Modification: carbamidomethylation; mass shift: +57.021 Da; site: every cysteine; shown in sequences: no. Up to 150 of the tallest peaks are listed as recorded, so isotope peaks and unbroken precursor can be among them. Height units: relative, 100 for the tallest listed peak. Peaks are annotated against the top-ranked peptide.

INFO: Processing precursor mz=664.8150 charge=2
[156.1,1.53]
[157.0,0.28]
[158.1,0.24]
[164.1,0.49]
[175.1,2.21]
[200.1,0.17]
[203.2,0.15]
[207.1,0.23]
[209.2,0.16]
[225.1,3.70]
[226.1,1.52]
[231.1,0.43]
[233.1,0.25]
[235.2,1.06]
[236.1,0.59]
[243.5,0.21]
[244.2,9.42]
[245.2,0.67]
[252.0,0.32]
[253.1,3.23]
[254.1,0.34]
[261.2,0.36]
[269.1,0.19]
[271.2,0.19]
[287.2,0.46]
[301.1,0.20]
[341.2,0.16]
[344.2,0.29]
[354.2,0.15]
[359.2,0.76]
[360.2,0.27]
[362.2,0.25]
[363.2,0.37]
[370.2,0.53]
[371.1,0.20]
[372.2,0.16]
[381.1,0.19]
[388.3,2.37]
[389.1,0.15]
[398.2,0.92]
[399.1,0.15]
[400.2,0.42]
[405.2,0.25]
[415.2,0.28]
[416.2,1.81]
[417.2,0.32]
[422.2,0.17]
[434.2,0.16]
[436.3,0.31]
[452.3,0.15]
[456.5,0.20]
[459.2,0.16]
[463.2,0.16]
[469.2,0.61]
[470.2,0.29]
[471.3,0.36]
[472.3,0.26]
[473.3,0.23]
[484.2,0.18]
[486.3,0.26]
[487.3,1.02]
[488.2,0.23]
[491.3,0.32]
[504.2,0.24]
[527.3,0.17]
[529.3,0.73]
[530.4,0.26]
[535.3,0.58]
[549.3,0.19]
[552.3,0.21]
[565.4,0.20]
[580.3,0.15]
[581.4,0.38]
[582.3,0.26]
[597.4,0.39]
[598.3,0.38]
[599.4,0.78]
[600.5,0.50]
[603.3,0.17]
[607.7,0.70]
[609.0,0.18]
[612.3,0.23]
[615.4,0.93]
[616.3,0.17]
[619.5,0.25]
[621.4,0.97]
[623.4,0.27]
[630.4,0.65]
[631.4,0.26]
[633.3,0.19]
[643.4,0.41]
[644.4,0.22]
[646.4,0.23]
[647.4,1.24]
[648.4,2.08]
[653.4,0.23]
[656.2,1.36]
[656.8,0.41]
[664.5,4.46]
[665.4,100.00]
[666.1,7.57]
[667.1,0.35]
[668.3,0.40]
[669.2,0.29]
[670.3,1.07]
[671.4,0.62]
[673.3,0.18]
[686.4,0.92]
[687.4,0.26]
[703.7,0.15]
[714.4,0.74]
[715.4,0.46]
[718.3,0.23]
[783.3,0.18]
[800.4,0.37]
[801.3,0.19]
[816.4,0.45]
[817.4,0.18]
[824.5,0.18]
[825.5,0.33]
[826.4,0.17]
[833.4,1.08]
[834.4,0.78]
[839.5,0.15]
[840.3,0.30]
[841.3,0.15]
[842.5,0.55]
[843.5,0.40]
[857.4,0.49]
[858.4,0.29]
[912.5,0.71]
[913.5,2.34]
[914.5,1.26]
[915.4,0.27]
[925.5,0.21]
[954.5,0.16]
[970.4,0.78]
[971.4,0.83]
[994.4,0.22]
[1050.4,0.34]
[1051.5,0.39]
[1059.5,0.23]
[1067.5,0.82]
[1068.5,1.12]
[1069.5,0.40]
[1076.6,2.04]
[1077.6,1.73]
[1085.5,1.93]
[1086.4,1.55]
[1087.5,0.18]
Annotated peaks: 244.2 [y2]; 225.1 [a2]; 253.1 [b2]; 388.3 [a3]; 913.5 [y9]; 1076.6 [y10]; 1085.5 [b10]; 416.2 [b3]; 1077.6 [y10 M+1]; 1086.4 [b10 M+1]; 914.5 [y9 M+1]; 1068.5 [b10-NH3]; 235.2 [b2-H2O]; 487.3 [b4]; 615.4 [b5]; 686.4 [b6]; 398.2 [b3-H2O]; 1067.5 [b10-H2O]; 970.4 [b9]; 359.2 [y3]; 714.4 [y7]; 529.3 [y5]; 469.2 [b4-H2O]; 842.5 [y8]; 857.4 [b8]; 643.4 [y6]; 668.3 [b6-H2O]; 1069.5 [b10-NH3 M+1]; 597.4 [b5-H2O]; 800.4 [b7]; 825.5 [y8-NH3]; 417.2 [b3 M+1]; 858.4 [b8 M+1]; 360.2 [y3 M+1]; 687.4 [b6 M+1]; 472.3 [y4]; 530.4 [y5 M+1]; 488.2 [b4 M+1]; 1059.5 [y10-NH3]; 644.4 [y6 M+1]; 801.3 [b7 M+1]; 826.4 [y8-NH3 M+1]; 616.3 [b5 M+1]; 399.1 [b3-H2O M+1]
Call: N[Deamidated]HYAQANGIDPK [0.98]
Modifications: deamidation on N1 | Calculated monoisotopic mass: 1327.6157 Da | Precursor error: -0.2 ppm | Matched intensity: 24% | Backbone bonds with an ion: 9 of 11

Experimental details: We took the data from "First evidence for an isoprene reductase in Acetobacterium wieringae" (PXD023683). An anaerobic enrichment culture dominated by Acetobacterium wieringae (with a minor Comamonas sp.) was grown on H2/bicarbonate with or without isoprene to find proteins involved in isoprene reduction to methylbutene. Label-free comparative metaproteomics of replicate cultures from both conditions was combined with metagenome-assembled genomes. Conditions of this sample: organism: enrichment culture (Acetobacterium wieringae and Comamonas sp.); material: cells; medium: H2/bicarbonate minimal medium; treatment: isoprene; time: 10 days. The digestion used trypsin. Spectra were acquired by HCD fragmentation; the instrument was Orbitrap Fusion Lumos. Low-resolution MS/MS; allow 0.5 m/z on fragment masses.